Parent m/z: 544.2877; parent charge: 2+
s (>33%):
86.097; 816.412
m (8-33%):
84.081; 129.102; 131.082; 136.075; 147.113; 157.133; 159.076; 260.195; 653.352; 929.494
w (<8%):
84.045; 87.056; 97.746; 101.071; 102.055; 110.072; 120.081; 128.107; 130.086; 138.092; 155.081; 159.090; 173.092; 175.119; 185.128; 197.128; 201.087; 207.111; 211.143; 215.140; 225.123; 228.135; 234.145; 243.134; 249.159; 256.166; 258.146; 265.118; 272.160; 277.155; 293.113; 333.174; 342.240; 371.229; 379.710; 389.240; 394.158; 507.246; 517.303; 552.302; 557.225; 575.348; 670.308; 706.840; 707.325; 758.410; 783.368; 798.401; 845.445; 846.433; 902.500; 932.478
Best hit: SAIYTYELK (prob. 99%)
Modified residues: none
Theoretical neutral mass: 1086.5597 Da
Mass error: +1.0 ppm
Bond coverage: 7 of 8
Source protein: Tetratricopeptide repeat-containing protein (SAMN05444388_10615, A0A1M5PRA7)
Residues: 24-32
Species: Flavobacterium johnsoniae
Measured neutral mass: 1086.561 Da
Marked peaks:
ion	m/z
immonium E-H2O	84.045
immonium K-NH3	84.081
immonium L/I	86.097
immonium E	102.055
y1-H2O	129.102
y1-NH3	130.086
a2	131.082
immonium Y	136.075
y1	147.113
AI-CO internal	157.133
b2	159.076
AI internal	185.128
EL-CO internal	215.140
EL-H2O internal	225.123
EL internal	243.134
IY-CO internal	249.159
y2	260.195
YT internal	265.118
b3	272.160
IY internal	277.155
YE internal	293.113
y3-H2O	371.229
y3	389.240
TYE internal	394.158
TYEL internal	507.246
y4	552.302
YTYE internal	557.225
y5	653.352
y6-H2O	798.401
y6	816.412
y7	929.494

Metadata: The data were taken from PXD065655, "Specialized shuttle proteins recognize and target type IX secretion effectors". The sample analysed here came from Flavobacterium johnsoniae. The sample: strain: CJ1827 (streptomycin-resistant derivative of ATCC 17061); material: cell lysate; medium: Casitone Yeast Extract (CYE); extract: anti-GFP co-immunoprecipitation after DSSO cross-linking. Digested with trypsin. Note that the instrument was Q Exactive Plus. The software merged each recognised isotope cluster into one peak at charge 1.